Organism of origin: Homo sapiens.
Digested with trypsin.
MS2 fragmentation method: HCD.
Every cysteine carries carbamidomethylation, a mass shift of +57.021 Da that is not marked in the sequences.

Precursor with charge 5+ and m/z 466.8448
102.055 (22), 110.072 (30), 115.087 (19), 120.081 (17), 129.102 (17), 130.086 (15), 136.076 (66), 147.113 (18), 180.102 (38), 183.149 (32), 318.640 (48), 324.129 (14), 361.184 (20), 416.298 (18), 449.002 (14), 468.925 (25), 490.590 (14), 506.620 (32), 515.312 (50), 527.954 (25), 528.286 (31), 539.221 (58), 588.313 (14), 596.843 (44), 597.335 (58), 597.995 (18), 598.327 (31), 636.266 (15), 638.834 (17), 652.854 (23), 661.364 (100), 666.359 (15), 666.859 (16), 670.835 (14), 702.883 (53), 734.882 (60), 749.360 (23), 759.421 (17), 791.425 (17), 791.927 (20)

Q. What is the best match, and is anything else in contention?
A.
- SQHGEPLLM(+15.99)EYSRQELLRK (confidence 0.99)

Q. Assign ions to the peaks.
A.
  147.113 y1
  416.298 y3
  515.312 y8++
  596.843 y9++
  661.364 y10++
  734.882 y11++
  791.425 y12++
  527.954 y12+++
  597.995 y14+++
  539.221 b5
  318.640 b6++
  749.360 b7
  129.102 y1-H2O
  130.086 y1-NH3
  652.854 y10-NH3++
  702.883 y11-CH4SO++
  759.421 y12-CH4SO++
  324.129 int. HGE
  102.055 imm E
  110.072 imm H
  136.076 imm Y
  528.286 y12+++ isotope
  598.327 y14+++ isotope
  791.927 y12++ isotope

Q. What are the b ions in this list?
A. b5, b6 and b7.